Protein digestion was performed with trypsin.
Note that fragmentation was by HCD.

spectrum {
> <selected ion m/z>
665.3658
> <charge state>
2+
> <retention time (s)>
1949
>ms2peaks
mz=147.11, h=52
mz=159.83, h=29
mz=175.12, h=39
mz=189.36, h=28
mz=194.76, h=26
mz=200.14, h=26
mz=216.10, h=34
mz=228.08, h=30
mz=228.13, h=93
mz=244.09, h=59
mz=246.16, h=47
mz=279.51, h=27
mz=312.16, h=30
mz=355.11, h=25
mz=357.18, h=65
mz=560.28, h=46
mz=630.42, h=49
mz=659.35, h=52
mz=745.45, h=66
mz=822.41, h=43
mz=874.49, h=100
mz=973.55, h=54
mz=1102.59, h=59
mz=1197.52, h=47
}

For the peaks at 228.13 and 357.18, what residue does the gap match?
The distance between the peaks is 129.05, which fits the residue mass of glutamate (E), 129.04.

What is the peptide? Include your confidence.
- INEVEDGSLLLK (99%)

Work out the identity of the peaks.
y1 at 147.11, y6 at 630.42, y7 at 745.45, y8 at 874.49, y9 at 973.55, y10 at 1102.59, b2 at 228.13, b3 at 357.18, a2 at 200.14, int NE-28 at 216.10, int NE at 244.09